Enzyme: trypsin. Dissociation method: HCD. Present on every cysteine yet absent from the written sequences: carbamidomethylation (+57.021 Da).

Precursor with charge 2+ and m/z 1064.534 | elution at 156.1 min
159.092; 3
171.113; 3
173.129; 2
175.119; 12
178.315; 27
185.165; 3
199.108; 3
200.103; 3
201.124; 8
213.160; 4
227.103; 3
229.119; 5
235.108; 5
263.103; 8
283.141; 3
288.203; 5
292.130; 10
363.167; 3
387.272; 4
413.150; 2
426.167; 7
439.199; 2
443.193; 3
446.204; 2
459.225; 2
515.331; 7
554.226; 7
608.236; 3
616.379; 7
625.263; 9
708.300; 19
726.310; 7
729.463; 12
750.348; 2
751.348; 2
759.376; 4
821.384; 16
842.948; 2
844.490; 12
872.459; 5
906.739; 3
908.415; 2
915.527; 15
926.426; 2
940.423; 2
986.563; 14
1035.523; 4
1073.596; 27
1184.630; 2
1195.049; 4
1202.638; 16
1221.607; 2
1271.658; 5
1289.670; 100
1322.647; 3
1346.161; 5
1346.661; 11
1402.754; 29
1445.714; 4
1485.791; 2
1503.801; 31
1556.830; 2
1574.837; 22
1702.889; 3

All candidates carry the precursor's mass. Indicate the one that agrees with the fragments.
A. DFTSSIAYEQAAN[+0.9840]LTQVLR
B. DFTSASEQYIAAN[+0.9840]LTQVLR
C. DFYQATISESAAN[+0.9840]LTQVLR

The answer is C.

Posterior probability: 0.99
Fragment assignments: int(IS-CO) = 173.129; y1 = 175.119; int(VL-CO) = 185.165; int(QA) = 200.103; int(IS) = 201.124; int(VL) = 213.160; int(N[+0.9840]L) = 229.119; a2 = 235.108; b2 = 263.103; y2 = 288.203; int(YQ) = 292.130; int(YQA) = 363.167; y3 = 387.272; b3 = 426.167; int(FYQ) = 439.199; y4 = 515.331; b4 = 554.226; b5-NH3 = 608.236; y5 = 616.379; b5 = 625.263; b6-H2O = 708.300; b6 = 726.310; y6 = 729.463; b7-H2O = 821.384; y16-H2O++ = 842.948; y7 = 844.490; b8-H2O = 908.415; y8 = 915.527; b8 = 926.426; y9 = 986.563; y10 = 1073.596; y11-H2O = 1184.630; y11 = 1202.638; y12-H2O = 1271.658; y12 = 1289.670; y13 = 1402.754; y14-H2O = 1485.791; y14 = 1503.801; y15-H2O = 1556.830; y15 = 1574.837; y16 = 1702.889